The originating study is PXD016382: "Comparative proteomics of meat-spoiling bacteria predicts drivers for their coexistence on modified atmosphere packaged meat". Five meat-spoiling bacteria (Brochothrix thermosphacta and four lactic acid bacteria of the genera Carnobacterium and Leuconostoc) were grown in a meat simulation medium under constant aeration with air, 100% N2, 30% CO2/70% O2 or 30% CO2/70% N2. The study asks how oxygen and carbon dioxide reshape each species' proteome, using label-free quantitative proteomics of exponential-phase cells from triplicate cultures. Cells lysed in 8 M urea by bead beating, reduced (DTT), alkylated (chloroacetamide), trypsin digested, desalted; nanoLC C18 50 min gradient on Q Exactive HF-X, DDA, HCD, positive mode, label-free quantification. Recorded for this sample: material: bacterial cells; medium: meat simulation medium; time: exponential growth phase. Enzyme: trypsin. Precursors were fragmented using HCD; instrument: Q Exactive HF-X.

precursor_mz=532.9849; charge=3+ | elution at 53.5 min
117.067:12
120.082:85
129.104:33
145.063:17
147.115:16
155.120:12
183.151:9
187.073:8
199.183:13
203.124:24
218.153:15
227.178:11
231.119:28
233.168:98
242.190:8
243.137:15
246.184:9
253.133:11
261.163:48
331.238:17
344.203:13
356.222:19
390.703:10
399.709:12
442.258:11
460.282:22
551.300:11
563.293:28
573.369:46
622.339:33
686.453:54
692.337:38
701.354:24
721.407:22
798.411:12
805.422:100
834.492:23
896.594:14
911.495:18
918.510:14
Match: GSGELKEPIILELAK - firm
Formula: C72H125N17O23
Backbone bonds with an ion: 9 of 14
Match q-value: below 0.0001
Stretches of unproven order: G1-S2, G3-E7
Peak annotations: 147.115 = y1+, 218.153 = y2+, 331.238 = y3+, 460.282 = y4+, 573.369 = y5+, 686.453 = y6+, 896.594 = y8+, 145.063 = b2+, 701.354 = b7+, 798.411 = b8+, 399.709 = b8++, 911.495 = b9+, 129.104 = y1-H2O+, 390.703 = b8-H2O++, 117.067 = a2+, 356.222 = ILE internal
Probable co-eluting peptide: FLLEGMEVK [z=2] - 246.184 = y2+, 261.163 = b2+, 563.293 = y5+, 692.337 = y6+, 805.422 = y7+, 918.510 = y8+